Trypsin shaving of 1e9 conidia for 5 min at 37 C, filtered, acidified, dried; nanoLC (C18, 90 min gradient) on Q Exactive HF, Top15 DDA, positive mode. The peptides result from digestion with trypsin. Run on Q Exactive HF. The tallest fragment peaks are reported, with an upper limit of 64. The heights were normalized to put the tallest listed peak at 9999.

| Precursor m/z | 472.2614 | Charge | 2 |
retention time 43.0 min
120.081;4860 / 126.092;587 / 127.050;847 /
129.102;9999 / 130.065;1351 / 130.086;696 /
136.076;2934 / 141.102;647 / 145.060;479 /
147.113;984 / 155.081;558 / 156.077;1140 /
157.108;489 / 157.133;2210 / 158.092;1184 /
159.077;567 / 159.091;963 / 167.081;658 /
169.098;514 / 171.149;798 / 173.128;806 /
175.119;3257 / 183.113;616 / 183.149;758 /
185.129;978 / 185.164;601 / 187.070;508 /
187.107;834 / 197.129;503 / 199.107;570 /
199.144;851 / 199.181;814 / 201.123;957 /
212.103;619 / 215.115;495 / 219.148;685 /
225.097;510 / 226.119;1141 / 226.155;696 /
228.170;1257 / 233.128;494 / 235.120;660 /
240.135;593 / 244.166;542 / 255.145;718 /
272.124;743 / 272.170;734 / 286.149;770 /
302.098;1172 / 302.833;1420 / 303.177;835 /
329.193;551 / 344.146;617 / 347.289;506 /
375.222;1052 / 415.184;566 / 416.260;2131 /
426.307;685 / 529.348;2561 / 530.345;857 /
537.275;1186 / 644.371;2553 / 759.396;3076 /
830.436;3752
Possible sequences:
#1 IADDILAGR [highly likely, 90%]
Mods: none
Molecular formula: C40H70N12O14
Error: -5.5 ppm
Cleavages seen: 7 of 8
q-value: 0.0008
Residues the ladder does not order: A7-G8
Fragment ions: 157.108: y1-H2O; 157.133: a2; 158.092: y1-NH3; 175.119: y1; 185.129: b2; 215.115: y2-NH3; 286.149: y3-NH3; 302.098: int(ADD); 303.177: y3; 344.146: int(DDI); 415.184: b4; 416.260: y4; 529.348: y5; 644.371: y6; 759.396: y7; 830.436: y8